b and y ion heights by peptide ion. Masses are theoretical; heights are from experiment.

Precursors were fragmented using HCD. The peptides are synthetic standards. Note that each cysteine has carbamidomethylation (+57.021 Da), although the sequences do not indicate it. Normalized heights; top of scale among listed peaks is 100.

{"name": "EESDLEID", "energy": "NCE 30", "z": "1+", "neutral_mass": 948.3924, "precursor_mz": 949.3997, "mz_values": [134.045,247.129,259.092,461.151,574.235,703.278], "intensity_values": [18,31,78,67,100,88], "label": ["y1","y2","b2","b4","b5","b6"]}

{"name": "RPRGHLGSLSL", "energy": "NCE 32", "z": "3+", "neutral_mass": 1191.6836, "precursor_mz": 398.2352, "mz_values": [110.071,132.102,219.134,254.161,302.675,359.217,387.728,431.244,487.786,531.302,861.480], "intensity_values": [11,53,29,2,7,4,17,100,44,26,3], "label": ["Imm-H","y1","y2","b2","b5++","b6++","b7++","b8++","b9++","b10++","b8"]}

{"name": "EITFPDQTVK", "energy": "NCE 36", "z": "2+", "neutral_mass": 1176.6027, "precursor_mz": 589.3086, "mz_values": [147.113,243.134,246.181,344.182,347.229,475.287,590.314,687.367,834.436,935.483], "intensity_values": [5,13,3,20,8,14,10,100,18,24], "label": ["y1","b2","y2","b3","y3","y4","y5","y6","y7","y8"]}

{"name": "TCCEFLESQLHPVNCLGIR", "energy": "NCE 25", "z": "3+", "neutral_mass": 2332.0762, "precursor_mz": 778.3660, "mz_values": [175.119,262.086,422.116,464.755,533.285,551.159,653.856,697.372,698.227,732.382,761.893,818.435,891.970,928.503,956.491,1036.506,1065.562,1116.522], "intensity_values": [1,25,5,1,3,5,1,13,4,1,23,32,37,22,33,100,6,2], "label": ["y1","b2","b3","y8++","y9++","b4","y11++","y12++","b5","y6","y13++","y14++","y15++","y8","y16++","y17++","y9","y18++"]}